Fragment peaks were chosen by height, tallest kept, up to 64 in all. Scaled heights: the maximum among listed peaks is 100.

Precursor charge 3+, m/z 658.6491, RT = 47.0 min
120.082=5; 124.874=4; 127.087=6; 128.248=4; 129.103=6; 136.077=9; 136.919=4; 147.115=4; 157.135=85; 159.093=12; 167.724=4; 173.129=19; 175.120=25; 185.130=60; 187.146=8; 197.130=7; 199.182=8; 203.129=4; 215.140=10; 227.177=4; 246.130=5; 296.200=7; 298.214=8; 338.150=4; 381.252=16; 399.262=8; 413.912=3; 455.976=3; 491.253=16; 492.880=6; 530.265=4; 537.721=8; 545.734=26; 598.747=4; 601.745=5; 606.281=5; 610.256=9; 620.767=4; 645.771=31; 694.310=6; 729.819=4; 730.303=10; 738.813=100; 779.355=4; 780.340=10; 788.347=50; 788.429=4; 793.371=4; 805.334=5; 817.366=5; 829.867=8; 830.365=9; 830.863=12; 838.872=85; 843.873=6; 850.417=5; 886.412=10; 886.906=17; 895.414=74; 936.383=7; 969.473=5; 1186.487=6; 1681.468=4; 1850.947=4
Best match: ALLTVWAEHMSEDC[+57.0215]RR
How sure: 0.99
Alternative assignments: none found
Calculated monoisotopic mass: 1972.9248 Da | Precursor mass error: +0.4 ppm | Explained intensity: 80% | Bonds covered: 10 of 15 | Protein: 60S ribosomal protein L3 (LOC113506956, A0A7E5WYP5) | Position in protein: 101-116 | Species: Trichoplusia ni | Neutral mass: 1972.925 Da | Stretches of unproven order: A1-L2, H9-E12, C14-R15
Peak annotations: 175.120 y(1), 491.253 y(3), 246.130 y(3)++, 606.281 y(4), 545.734 y(8)++, 610.256 y(9)++, 645.771 y(10)++, 738.813 y(11)++, 788.347 y(12)++, 838.872 y(13)++, 895.414 y(14)++, 185.130 b(2), 298.214 b(3), 399.262 b(4), 805.334 y(6)-NH3, 601.745 y(9)-NH3++, 730.303 y(11)-NH3++, 829.867 y(13)-H2O++, 830.365 y(13)-NH3++, 886.412 y(14)-H2O++, 886.906 y(14)-NH3++, 381.252 b(4)-H2O, 157.135 a(2), 187.146 int. LT-CO, 197.130 int. LT-H2O, 199.182 int. LL-CO, 215.140 int. LT, 227.177 int. LL, 338.150 int. AEH, 159.093 imm W, 830.863 y(13)-NH3++ 13C

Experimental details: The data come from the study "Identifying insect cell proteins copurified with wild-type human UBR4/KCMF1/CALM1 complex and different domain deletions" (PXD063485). The sample analysed here came from Trichoplusia ni. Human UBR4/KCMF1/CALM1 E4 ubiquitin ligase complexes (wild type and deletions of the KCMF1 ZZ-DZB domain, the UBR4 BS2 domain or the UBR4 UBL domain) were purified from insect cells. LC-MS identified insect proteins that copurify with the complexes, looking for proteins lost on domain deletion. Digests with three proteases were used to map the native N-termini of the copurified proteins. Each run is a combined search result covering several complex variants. Conditions of this sample: strain: High Five cells; material: purified recombinant human UBR4/KCMF1/CALM1 complex with copurified insect proteins; extract: HisTrap affinity and size-exclusion purification. The proteins had been digested by trypsin. Spectra from Orbitrap Exploris 480, fragmentation method HCD.